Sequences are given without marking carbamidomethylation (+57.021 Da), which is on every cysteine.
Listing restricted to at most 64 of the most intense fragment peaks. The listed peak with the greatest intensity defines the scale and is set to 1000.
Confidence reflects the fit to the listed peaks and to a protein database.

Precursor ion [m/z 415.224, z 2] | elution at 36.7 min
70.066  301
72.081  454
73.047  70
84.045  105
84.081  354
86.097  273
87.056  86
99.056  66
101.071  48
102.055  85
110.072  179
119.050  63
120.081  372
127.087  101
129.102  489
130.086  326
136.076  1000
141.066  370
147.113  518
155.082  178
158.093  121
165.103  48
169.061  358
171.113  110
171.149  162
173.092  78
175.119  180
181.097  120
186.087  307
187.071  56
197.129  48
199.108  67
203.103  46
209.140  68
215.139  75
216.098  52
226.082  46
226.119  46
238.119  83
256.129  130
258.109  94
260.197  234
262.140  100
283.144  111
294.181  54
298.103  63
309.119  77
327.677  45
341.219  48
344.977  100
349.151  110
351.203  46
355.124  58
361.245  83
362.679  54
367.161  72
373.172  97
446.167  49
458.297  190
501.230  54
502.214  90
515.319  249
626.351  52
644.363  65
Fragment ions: y1 +K at 147.113 | y2 +L at 260.197 | y3 +T at 361.245 | y4 +P at 458.297 | y5 +G at 515.319 | y6 +E at 644.363 | b2 +AN at 186.087 | y1-H2O at 129.102 | y1-NH3 at 130.086 | y6-H2O at 626.351 | b2-NH3 at 169.061 | b3-NH3 at 298.103 | b4-NH3 at 355.124 | a2 at 158.093 | internal-GPT-H2O at 238.119 | internal-GPT at 256.129 | immonium P at 70.066 | immonium E-H2O at 84.045 | immonium K-NH3 at 84.081 | immonium L/I at 86.097 | immonium N at 87.056 | immonium E at 102.055
Best candidate: ANEGPTLK (99%)
Modifications: none | Molecular formula: C35H60N10O13 | Cleavages seen: 6 of 7 | From protein: Large ribosomal subunit protein uL22 (rplV, Q99S26) | Residues: 76-83 | Organism: Staphylococcus aureus | Measured neutral mass: 828.433 Da | Stretches of unproven order: A1-N2

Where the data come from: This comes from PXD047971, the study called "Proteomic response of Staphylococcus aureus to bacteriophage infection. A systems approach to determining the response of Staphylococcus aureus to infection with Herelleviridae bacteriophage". The sample analysed here came from Staphylococcus aureus. Conditions of this sample: strain: SA191REV (sequence type 239); material: cells; medium: LB. The enzyme used for digestion was trypsin. The measurements were made on Q Exactive HF.